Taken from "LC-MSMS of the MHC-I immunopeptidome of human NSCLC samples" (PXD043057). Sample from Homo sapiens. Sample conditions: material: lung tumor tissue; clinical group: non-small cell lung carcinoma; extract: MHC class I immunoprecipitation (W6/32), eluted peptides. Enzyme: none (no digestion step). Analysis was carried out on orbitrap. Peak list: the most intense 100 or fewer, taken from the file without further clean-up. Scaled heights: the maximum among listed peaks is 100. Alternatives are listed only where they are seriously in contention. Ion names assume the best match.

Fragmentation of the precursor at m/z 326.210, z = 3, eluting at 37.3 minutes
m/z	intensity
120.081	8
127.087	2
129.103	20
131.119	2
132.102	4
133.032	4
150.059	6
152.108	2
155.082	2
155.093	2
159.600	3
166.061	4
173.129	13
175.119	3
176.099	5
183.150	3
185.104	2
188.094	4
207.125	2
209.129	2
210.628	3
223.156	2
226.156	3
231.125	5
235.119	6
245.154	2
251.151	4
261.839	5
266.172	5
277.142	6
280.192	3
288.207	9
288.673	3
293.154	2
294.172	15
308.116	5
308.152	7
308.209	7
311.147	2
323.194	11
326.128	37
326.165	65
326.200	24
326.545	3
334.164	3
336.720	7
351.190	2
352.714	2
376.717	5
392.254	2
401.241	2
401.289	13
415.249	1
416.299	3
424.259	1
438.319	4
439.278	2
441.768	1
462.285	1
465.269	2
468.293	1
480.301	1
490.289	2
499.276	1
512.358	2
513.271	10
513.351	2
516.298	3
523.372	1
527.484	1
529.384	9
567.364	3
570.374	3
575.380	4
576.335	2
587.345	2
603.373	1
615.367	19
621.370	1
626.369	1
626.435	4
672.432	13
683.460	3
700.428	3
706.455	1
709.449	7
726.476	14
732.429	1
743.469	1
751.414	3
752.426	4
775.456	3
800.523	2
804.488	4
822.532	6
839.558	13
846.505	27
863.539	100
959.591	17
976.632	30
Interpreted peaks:
y1 132.102
y2 288.207
y3 401.289
y4 529.384
y5 626.435
y6 683.460
y7 839.558
b2 294.172
b3 351.190
b3++ 176.099
b5 576.335
b5++ 288.673
y4-NH3 512.358
y7-NH3 822.532
b2-NH3 277.142
b3-NH3 334.164
a2 266.172
a3 323.194
int RGPK 439.278
Ranking:
1) HRGPKIRL (very strong, 99%)
Modified residues: none; Share of listed intensity explained: 17%; Backbone bonds with an ion: 7 of 7; Taxon: Homo sapiens; Measured neutral mass: 975.608 Da; Residues the ladder does not order: none